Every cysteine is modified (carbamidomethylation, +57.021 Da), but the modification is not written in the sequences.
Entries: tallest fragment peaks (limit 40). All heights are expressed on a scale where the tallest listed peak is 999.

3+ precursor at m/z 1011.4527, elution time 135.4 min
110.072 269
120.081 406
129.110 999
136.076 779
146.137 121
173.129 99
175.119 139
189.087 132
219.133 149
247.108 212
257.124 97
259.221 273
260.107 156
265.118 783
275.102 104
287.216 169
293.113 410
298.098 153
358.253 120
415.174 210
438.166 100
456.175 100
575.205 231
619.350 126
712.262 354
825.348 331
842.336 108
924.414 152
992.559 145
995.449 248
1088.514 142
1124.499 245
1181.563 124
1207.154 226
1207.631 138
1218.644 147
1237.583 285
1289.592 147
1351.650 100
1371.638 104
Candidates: {"EYYSEADASHCIQQILEAVLHCHQM": "fairly high"}
Modifications: only the fixed ones
Elemental formula: C129H194N36O43S3
Theoretical neutral mass: 3031.3263 Da
Bonds covered: 10 of 24
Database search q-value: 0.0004
Observed mass: 3031.336 Da
Peptide ends: one end was not made by the enzyme
Order not fixed by the main ion series: E1-Y2, S4-I15, H23-M25
Ions assigned: immonium H at 110.07; immonium Y at 136.08; int QQ at 257.12; y2-H2O at 260.11; a2 at 265.12; b2-H2O at 275.10; b2 at 293.11; int HC at 298.10; y3 at 415.17; b3-H2O at 438.17; b3 at 456.18; y4 at 575.21; y5 at 712.26; y6 at 825.35; y7 at 924.41; y8 at 995.45; y9 at 1124.50; y10 at 1237.58

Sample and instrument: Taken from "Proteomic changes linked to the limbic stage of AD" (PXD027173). Material from Homo sapiens was analysed. The sample: material: brain tissue, entorhinal cortex; clinical group: Alzheimer's disease (Braak stage III-IV); extract: NAS-d3 chemical acetylation, unenriched peptides (global proteome and acetylome). Protease for the digest: trypsin. These are HCD spectra acquired on Q Exactive HF.